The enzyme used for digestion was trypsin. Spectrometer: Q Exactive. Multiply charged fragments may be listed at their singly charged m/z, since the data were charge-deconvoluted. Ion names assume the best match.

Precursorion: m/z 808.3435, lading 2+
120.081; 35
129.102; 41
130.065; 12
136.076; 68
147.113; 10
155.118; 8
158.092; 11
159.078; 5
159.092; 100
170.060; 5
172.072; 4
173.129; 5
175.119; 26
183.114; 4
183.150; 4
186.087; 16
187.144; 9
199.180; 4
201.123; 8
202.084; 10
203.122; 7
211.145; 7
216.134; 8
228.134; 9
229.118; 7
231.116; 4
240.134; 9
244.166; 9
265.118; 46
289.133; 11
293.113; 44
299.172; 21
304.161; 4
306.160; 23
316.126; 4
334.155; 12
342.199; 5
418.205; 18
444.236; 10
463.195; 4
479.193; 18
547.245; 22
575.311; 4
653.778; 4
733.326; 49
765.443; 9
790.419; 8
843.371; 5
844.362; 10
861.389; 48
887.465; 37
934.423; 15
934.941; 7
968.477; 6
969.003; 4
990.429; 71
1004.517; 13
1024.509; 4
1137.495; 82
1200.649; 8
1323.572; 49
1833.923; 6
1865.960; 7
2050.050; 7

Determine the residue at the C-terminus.
The residue is arginine (R).

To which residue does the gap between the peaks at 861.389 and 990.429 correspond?
The difference is 129.040, which corresponds to glutamate (E), residue mass 129.043.

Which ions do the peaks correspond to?
m/z 175.119: y1
m/z 304.161: y2
m/z 418.205: y3
m/z 547.245: y4
m/z 733.326: y5
m/z 861.389: y6
m/z 990.429: y7
m/z 1137.495: y8
m/z 1323.572: y9
m/z 293.113: b2
m/z 479.193: b3
m/z 158.092: y1-NH3
m/z 843.371: y6-H2O
m/z 844.362: y6-NH3
m/z 653.778: y9-NH3^2
m/z 265.118: a2
m/z 306.160: int WF-CO
m/z 316.126: int EW
m/z 334.155: int WF
m/z 463.195: int EWF
m/z 120.081: imm(F)
m/z 136.076: imm(Y)
m/z 159.092: imm(W)

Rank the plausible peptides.
YEWFEQWENER
How sure: confident
Also possible: none in contention

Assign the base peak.
Peak m/z 159.092 -> imm(W): the immonium ion of tryptophan.

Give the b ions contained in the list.
b2 and b3.